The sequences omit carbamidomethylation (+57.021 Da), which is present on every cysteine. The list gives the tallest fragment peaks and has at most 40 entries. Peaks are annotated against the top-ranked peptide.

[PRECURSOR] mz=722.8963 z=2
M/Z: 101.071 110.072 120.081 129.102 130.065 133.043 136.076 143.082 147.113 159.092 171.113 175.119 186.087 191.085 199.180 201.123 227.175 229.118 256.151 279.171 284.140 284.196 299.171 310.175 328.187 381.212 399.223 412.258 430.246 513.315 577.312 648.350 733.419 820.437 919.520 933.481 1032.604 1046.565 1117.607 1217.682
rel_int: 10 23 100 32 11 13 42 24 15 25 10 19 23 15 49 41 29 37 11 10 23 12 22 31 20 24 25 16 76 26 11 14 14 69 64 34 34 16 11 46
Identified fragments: 120.081 [immonium F] | 129.102 [y1-18] | 147.113 [y1] | 159.092 [immonium W] | 171.113 [internal VA] | 199.180 [internal IL-28] | 201.123 [a2] | 227.175 [internal IL] | 229.118 [b2] | 284.140 [internal PW] | 284.196 [internal VAI] | 310.175 [b3-18] | 328.187 [b3] | 381.212 [b4-18] | 399.223 [b4] | 430.246 [y3] | 577.312 [y4] | 648.350 [y5] | 933.481 [y8] | 1046.565 [y9] | 1117.607 [y10]
Best match: EVVAILGDAFPWK [very high]
Elemental formula: C70H105N15O18
Intensity explained: 56%
Cleavages seen: 8 of 12
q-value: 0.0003
From protein: Inosine triphosphate pyrophosphatase (v1g163483, A7RWC9)
Position in protein: 18-30
Organism: Nematostella vectensis
Neutral mass: 1443.778 Da
Residues whose order the peaks leave open: E1-V2, L6-D8, P11-W12

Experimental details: Organism(s): Nematostella vectensis. Cleaved with trypsin. Which instrument? Q Exactive. Fragments with a clear isotope pattern were recalculated as singly charged ions.